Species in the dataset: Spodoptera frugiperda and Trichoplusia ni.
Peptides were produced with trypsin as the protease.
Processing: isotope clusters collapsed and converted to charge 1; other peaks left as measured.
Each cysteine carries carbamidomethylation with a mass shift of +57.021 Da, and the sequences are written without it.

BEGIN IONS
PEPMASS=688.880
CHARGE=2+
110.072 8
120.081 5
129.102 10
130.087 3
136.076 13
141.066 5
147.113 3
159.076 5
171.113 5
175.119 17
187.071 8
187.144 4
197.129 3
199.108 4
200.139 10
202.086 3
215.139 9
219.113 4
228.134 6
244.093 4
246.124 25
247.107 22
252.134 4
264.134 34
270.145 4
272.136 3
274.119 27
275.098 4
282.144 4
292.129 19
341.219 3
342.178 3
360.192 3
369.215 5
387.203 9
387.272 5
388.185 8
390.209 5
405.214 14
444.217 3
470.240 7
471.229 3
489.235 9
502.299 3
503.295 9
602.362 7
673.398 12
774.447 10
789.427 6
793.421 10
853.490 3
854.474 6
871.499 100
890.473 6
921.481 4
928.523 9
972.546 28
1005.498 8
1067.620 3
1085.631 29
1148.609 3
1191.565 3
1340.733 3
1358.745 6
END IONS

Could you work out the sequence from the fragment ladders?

Precursor at m/z 688.880 and 2+, hence neutral mass 1375.745 Da.

Take water plus a proton (19.018) as the start and read the y series from the C-terminus:
y1 175.119: +156.101 = R
y3 390.209: +215.090 = a gap that could be N + T, or Q + S
y4 503.295: +113.086 = L/I
y5 602.362: +99.067 = V
y6 673.398: +71.036 = A
y7 774.447: +101.049 = T
y8 871.499: +97.052 = P
y9 972.546: +101.047 = T
y10 1085.631: +113.085 = L/I
From the last y ion to the whole peptide (MH+): 291.12 = a gap that could be Q + Y

Take a proton (1.007) as the start and read the b series from the N-terminus:
b2 292.129: +291.122 = a gap that could be Q + Y
b3 405.214: +113.085 = L/I

Together the steps give <gap 291.122>LTPTAVL<gap 215.090>R, with each open stretch written as its mass. L is written for L/I.

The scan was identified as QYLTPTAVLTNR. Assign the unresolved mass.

291.122 Da is QY, whose residues add up to 291.122.
215.090 Da is TN, whose residues add up to 215.091.
The whole peptide comes to 1375.746 Da, against 1375.745 measured.

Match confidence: 99%
Fragment assignments: Imm-Y (136.076); internal-AV (171.113); y1 (175.119); internal-LT-CO (187.144); internal-LT-H2O (197.129); internal-TP (199.108); internal-LT (215.139); internal-PTA-H2O (252.134); a2 (264.134); internal-PTA (270.145); y2-NH3 (272.136); b2-H2O (274.119); b2 (292.129); internal-PTAV (369.215); b3-H2O (387.203); b3-NH3 (388.185); y3 (390.209); b3 (405.214); b4-NH3 (489.235); y4 (503.295); y5 (602.362); y6 (673.398); y7 (774.447); y8-H2O (853.490); y8-NH3 (854.474); y8 (871.499); y9 (972.546); y10-H2O (1067.620); y10 (1085.631)